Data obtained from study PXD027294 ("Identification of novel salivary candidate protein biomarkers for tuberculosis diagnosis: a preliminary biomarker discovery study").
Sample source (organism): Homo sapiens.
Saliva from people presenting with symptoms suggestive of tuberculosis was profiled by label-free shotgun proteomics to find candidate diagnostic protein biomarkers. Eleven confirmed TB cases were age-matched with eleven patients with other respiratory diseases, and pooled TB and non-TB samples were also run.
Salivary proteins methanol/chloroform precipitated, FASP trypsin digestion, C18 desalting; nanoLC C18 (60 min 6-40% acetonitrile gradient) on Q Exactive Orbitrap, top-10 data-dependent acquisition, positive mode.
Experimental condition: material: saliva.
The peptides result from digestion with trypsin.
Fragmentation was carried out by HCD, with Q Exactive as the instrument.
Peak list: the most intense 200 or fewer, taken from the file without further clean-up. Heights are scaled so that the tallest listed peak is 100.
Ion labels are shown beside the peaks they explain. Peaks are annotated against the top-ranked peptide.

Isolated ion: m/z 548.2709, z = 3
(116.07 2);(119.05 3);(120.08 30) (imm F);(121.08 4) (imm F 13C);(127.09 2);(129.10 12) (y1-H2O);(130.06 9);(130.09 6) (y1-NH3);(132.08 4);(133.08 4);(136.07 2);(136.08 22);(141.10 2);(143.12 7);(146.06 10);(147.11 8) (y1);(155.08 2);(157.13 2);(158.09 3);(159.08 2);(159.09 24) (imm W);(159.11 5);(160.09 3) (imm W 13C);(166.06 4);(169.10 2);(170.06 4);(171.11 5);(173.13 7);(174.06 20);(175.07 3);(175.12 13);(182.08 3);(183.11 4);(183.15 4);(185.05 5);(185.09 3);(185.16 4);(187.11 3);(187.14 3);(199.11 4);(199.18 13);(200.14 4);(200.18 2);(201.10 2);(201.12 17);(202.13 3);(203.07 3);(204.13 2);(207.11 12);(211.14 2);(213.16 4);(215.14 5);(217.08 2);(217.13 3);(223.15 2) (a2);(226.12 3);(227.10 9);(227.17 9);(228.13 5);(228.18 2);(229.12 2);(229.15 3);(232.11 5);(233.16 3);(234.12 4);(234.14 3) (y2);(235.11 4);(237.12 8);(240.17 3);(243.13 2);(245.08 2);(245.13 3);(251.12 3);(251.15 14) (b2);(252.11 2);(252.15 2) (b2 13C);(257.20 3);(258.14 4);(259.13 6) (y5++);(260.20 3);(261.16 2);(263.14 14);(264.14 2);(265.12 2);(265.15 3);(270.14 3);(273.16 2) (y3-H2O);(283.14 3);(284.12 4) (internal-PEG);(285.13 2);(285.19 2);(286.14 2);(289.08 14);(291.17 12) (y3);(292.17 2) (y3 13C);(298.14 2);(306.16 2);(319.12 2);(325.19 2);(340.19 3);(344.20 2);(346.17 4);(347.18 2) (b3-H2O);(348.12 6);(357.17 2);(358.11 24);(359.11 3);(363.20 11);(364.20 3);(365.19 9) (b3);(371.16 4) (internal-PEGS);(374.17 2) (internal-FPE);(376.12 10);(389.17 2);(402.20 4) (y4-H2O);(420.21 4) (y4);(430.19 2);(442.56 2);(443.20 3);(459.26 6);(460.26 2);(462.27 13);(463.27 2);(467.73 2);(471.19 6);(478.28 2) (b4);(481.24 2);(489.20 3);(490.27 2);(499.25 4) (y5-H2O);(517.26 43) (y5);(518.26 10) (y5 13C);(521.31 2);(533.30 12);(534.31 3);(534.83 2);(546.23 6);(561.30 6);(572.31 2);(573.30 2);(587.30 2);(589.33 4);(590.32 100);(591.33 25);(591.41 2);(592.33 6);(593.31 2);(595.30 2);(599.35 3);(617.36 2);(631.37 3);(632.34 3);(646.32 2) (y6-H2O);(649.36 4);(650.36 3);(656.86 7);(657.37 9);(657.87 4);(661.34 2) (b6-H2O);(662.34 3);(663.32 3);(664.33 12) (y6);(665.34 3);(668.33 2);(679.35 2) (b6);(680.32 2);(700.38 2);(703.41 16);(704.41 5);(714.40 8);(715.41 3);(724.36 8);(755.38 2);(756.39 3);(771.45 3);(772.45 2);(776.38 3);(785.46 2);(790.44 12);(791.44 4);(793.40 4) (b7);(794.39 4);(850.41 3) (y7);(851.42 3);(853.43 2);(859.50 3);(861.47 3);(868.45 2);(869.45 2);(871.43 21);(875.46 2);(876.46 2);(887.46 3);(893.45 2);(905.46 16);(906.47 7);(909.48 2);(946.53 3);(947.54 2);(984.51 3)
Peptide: LHNLNSNWFPEGSK
Confidence in the match: firm, 99%
Modifications: none
Chemical formula: C74H107N21O22
Precursor error: +0.6 ppm
Explained intensity: 22%
Bonds covered: 11 of 13
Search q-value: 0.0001
Taxon: Homo sapiens
Residues whose order the peaks leave open: L1-H2, N5-S6